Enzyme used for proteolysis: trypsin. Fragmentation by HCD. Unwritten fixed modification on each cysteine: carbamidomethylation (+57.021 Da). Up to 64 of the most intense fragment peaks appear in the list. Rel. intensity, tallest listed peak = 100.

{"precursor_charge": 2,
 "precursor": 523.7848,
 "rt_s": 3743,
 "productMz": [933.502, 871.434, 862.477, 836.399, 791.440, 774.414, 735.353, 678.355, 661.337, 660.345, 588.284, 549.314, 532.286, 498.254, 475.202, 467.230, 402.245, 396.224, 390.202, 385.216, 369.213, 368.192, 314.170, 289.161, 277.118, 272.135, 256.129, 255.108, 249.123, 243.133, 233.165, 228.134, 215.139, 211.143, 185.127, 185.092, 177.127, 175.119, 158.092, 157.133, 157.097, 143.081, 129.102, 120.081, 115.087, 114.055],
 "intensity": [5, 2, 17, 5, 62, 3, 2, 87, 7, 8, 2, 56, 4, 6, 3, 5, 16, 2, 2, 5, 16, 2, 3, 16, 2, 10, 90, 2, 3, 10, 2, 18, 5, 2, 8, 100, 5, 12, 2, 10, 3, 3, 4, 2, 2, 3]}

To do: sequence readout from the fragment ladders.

The precursor, m/z 523.7848 with charge state 2+, has neutral mass 1045.555 Da.

With water plus a proton (19.018) as the starting point, the y ladder from the C-terminus reads:
y1 175.119: +156.101 = R
y2 289.161: +114.042 = N
y3 402.245: +113.084 = L/I
y4 549.314: +147.069 = F
y5 678.355: +129.041 = E
y6 791.440: +113.085 = L/I
y7 862.477: +71.037 = A
Last y ion to whole peptide (MH+): 184.09 = a gap that could be P + S

b series, read from the N-terminus, beginning at a proton (1.007):
b1 114.055: +113.048 = A with the terminal +42.01
b2 185.092: +71.037 = A
b3 256.129: +71.037 = A
b4 369.213: +113.084 = L/I
b5 498.254: +129.041 = E

Matched to (ac)-AAALEFLNR, 1045.556 Da calc. The masses do not tell L from I, so that choice is not read from the ladders.

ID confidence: 99%
Marked peaks: b2 = 185.092 | b3 = 256.129 | y5 = 678.355 | y6 = 791.440 | y4 = 549.314 | a3 = 228.134 | y7 = 862.477 | b4 = 369.213 | y3 = 402.245 | y2 = 289.161 | y1 = 175.119 | internal AL-CO = 157.133 | internal LE = 243.133 | y2-NH3 = 272.135 | y5-H2O = 660.345 | internal AL = 185.127 | b5 = 498.254 | internal LE-CO = 215.139 | y3-NH3 = 385.216 | y4-NH3 = 532.286 | internal AA = 143.081 | b1 = 114.055 | y6-NH3 = 774.414 | internal ALE = 314.170 | a2 = 157.097 | internal EF-CO = 249.123 | internal LEF = 390.202 | imm. F = 120.081 | internal AA-CO = 115.087 | internal EF = 277.118 | y1-NH3 = 158.092 | y6 2+ = 396.224